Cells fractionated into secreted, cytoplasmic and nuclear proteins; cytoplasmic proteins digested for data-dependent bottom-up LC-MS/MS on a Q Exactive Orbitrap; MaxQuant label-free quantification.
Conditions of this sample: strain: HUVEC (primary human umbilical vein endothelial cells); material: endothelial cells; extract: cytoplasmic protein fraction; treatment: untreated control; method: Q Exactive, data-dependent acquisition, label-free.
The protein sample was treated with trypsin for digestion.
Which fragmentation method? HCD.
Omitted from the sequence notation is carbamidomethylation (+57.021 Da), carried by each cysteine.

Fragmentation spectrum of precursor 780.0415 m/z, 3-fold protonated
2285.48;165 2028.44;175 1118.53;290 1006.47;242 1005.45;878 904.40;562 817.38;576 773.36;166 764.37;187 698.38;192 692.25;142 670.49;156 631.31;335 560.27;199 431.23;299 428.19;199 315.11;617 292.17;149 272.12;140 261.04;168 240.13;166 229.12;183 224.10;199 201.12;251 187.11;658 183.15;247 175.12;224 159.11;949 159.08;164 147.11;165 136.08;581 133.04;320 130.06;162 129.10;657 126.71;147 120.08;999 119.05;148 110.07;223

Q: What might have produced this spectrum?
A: SVLSVCFPGCLLTSGEAEQQR (high)

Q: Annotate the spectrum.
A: {"imm(F)": 120.08, "imm(C(cam))": 133.04, "a2": 159.11, "y1": 175.12, "b2": 187.11, "int LS": 201.12, "y4-NH3²⁺": 272.12, "int PGC": 315.11, "int PGCL": 428.19, "y3": 431.23, "y4": 560.27, "y5": 631.31, "y14-H2O²⁺": 764.37, "y14²⁺": 773.36, "y7": 817.38, "y8": 904.40, "y9": 1005.45, "y10": 1118.53}